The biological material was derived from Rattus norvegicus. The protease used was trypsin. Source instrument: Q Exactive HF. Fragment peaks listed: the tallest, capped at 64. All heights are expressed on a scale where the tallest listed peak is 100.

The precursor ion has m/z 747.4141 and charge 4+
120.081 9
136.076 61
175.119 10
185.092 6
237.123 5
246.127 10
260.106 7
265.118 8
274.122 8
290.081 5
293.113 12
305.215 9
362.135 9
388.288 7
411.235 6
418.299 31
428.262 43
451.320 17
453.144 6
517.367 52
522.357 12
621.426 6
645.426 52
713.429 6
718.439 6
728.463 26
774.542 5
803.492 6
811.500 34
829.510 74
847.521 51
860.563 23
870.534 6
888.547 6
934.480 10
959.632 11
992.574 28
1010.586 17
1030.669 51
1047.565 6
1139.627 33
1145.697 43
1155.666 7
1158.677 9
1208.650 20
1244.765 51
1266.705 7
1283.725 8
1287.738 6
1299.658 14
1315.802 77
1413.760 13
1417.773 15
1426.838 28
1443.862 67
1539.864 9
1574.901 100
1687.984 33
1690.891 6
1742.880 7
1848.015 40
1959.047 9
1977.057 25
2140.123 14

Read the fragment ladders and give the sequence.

Precursor m/z 747.4141 at 4+ works out to 2985.627 Da neutral mass.

y series, C-terminal residue first, counted from water plus a proton (19.018):
y1 175.119: +156.101 = R
y ion 428.262: +253.143 = a gap, perhaps P + R
y ion 860.563: +432.301 = K(+304.21)
y ion 959.632: +99.069 = V
y ion 1030.669: +71.037 = A
y ion 1145.697: +115.028 = D
y ion 1244.765: +99.068 = V
y ion 1315.802: +71.037 = A
y ion 1443.862: +128.060 = Q
y ion 1574.901: +131.039 = M
y ion 1687.984: +113.083 = L/I
y ion 1848.015: +160.031 = C(+57.02)
y ion 1977.057: +129.042 = E
y ion 2140.123: +163.066 = Y
Last y ion to MH+: 846.51 = residues left unassigned

Series: b; read from: N-terminus; start: a proton (1.007):
b1 418.299: +417.292 = L/I with the terminal +304.21
b2 517.367: +99.068 = V
b3 645.426: +128.059 = Q
b5 847.521: +202.095 = a gap, perhaps A + M, or T + T
b6 1010.586: +163.065 = Y
b7 1139.627: +129.041 = E
b8 1299.658: +160.031 = C(+57.02)
b ion 1742.880: +443.222 = residues left unassigned

Combined: [TMTpro]-LVQ{202.095}YEC[Carbamidomethyl]LMQAVDAVK[TMTpro]{253.143}R. These steps give only the mass of each gap. Read L as L or I.

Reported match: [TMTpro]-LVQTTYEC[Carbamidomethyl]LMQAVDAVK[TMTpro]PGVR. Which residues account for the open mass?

TT weighs 202.095, for the gap of 202.095.
PGV weighs 253.143, for the gap of 253.143.
Its calculated mass is 2985.628 Da, and the precursor gives 2985.627.

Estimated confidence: 0.99
Marked peaks:
  175.12 y1
  428.26 y4
  860.56 y5
  959.63 y6
  1030.67 y7
  1145.70 y8
  1244.77 y9
  1315.80 y10
  1443.86 y11
  1574.90 y12
  1687.98 y13
  1848.02 y14
  1977.06 y15
  2140.12 y16
  418.30 b1
  517.37 b2
  645.43 b3
  847.52 b5
  1010.59 b6
  1139.63 b7
  1299.66 b8
  1742.88 b12
  411.24 y4-NH3
  1426.84 y11-NH3
  713.43 y11-H2O++
  1959.05 y15-H2O
  728.46 b4-H2O
  829.51 b5-H2O
  992.57 b6-H2O
  237.12 int. TY-CO
  246.13 int. C[Carbamidomethyl]L-CO
  260.11 int. MQ
  265.12 int. TY
  274.12 int. C[Carbamidomethyl]L
  290.08 int. EC[Carbamidomethyl]
  293.11 int. YE
  453.14 int. YEC[Carbamidomethyl]
  718.44 int. DAVK[TMTpro]
  136.08 imm(Y)
  305.22 tag ion